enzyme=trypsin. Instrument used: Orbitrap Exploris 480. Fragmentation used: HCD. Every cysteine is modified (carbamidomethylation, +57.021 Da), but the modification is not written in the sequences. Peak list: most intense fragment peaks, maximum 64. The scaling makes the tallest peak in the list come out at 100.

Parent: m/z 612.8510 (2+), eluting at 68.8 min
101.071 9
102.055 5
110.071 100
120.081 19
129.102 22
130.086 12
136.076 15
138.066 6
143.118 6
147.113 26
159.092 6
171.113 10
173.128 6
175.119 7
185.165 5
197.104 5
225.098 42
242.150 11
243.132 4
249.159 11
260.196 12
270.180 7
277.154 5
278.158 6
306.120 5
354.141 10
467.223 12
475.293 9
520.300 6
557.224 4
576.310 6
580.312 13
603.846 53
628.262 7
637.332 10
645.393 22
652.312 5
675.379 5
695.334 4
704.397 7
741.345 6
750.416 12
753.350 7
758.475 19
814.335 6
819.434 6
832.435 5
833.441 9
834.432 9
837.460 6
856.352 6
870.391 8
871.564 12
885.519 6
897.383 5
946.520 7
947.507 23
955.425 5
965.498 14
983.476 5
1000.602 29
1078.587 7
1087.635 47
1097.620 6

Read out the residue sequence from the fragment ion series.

Taking the precursor at m/z 612.8510 with its charge of 2+, we get a neutral mass of 1223.687 Da.

Reading from the C-terminal end, the y series starts at water plus a proton (19.018):
y1 147.113: +128.095 = K
y2 260.196: +113.083 = L/I
y4 475.293: +215.097 = a gap, perhaps N + T, or Q + S
y6 645.393: +170.100 = a gap, perhaps A + V, or G + L/I
y7 758.475: +113.082 = L/I
y8 871.564: +113.089 = L/I
y9 1000.602: +129.038 = E
y10 1087.635: +87.033 = S
What is left from the last y ion to MH+: 137.06 = H

Series: b; read from: N-terminus; start: a proton (1.007):
b2 225.098: +224.091 = a gap, perhaps H + S
b3 354.141: +129.043 = E
b4 467.223: +113.082 = L/I
b5 580.312: +113.089 = L/I
b6 637.332: +57.020 = G
b7 750.416: +113.084 = L/I
b9 965.498: +215.082 = a gap, perhaps N + T, or Q + S
b10 1078.587: +113.089 = L/I
Gap from the last b ion to MH+ - H2O: 128.10 = K

Sequence with mass gaps: HSELLGL[215.082]LK. Any L could be I.

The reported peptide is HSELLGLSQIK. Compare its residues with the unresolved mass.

The gap of 215.082 is SQ, calculated 215.091.
The whole peptide comes to 1223.687 Da, against 1223.687 measured.

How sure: secure, 99%
Identified fragments:
101.071,Q immonium
102.055,E immonium
110.071,H immonium
129.102,y1-H2O
130.086,y1-NH3
143.118,internal LG-CO
147.113,y1
171.113,internal LG
197.104,a2
225.098,b2
242.150,internal QI
243.132,internal EL
260.196,y2
354.141,b3
467.223,b4
475.293,y4
580.312,b5
603.846,prec-H2O 2+
637.332,b6
645.393,y6
750.416,b7
758.475,y7
819.434,b8-H2O
871.564,y8
947.507,b9-H2O
965.498,b9
1000.602,y9
1078.587,b10
1087.635,y10